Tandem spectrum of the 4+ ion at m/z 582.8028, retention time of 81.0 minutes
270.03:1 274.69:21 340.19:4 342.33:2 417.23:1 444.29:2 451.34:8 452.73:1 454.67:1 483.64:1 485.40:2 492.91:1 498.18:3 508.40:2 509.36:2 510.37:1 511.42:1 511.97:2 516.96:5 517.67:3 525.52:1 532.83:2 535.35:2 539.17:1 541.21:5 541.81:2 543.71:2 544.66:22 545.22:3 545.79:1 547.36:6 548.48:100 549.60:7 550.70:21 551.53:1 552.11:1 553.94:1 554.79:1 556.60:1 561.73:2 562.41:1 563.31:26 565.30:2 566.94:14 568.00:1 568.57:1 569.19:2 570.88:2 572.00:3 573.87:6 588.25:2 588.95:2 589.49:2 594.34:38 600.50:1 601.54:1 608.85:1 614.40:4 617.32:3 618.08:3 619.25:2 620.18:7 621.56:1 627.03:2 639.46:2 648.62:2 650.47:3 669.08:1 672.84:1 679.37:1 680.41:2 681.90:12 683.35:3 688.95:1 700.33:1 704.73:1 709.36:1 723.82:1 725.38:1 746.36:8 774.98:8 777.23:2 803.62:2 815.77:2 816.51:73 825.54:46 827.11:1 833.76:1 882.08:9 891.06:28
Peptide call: (+304.21)-LM(+15.99)HMADTIEEGTMPK(+304.21), 60% or (+304.21)-LMHM(+15.99)ADTIEEGTMPK(+304.21), 40%
Species: Mus musculus
Interpreted peaks (top candidate): 451.34 is y1, 274.69 is y2 2+, 340.19 is y3 2+, 617.32 is b8 2+, 681.90 is b9 2+, 746.36 is b10 2+, 774.98 is b11 2+, 825.54 is b12 2+, 891.06 is b13 2+, 547.36 is b2-H2O, 816.51 is b12-H2O 2+, 882.08 is b13-H2O 2+, 548.48 is y2 or y7 2+

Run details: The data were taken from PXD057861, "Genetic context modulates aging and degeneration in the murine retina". The analysed material came from Mus musculus. Proteins were subjected to digestion with trypsin. Run on Orbitrap Eclipse, fragmented with CID. Low-resolution MS/MS; allow 0.5 m/z on fragment masses.